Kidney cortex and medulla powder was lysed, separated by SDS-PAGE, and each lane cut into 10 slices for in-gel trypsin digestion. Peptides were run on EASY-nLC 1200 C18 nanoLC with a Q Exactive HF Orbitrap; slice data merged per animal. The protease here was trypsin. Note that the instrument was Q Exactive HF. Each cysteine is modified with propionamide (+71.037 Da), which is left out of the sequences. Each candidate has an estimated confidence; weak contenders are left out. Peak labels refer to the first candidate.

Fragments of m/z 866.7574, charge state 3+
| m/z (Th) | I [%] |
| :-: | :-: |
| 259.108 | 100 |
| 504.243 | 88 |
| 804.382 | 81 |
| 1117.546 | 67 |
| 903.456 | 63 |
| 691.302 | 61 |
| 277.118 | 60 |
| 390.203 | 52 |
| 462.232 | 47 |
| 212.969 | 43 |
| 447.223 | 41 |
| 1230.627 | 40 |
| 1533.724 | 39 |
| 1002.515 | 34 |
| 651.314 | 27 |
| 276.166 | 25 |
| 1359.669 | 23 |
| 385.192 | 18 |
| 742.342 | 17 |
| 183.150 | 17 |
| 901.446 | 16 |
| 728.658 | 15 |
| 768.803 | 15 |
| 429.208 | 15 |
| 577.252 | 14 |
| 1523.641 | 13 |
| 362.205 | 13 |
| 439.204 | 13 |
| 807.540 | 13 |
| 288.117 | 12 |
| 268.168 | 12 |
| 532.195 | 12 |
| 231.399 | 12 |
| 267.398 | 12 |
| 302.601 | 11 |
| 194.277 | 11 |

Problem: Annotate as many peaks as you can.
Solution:
- 276.166: y2 +TR
- 462.232: y4 +GE
- 577.252: y5 +D
- 691.302: y6 +N
- 804.382: y7 +L
- 903.456: y8 +V
- 1002.515: y9 +V
- 1117.546: y10 +D
- 1230.627: y11 +I
- 1359.669: y12 +E
- 1533.724: y13 +C
- 277.118: b2 +(ac)-SF
- 390.203: b3 +L
- 447.223: b4 +G
- 504.243: b5 +G
- 651.314: b6 +F
- 259.108: b2-H2O
- 429.208: b4-H2O
- 362.205: a3
- 268.168: internal GPI
- 288.117: internal GET
- 385.192: internal PIC
- 742.342: internal PICEID

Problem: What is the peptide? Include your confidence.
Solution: (ac)-SFLGGFFGPICEIDVVLNDGETR, near certain

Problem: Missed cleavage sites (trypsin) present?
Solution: Zero missed sites.

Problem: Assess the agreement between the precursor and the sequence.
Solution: The calculated m/z comes out at 866.7563, for an error of +1.2 ppm.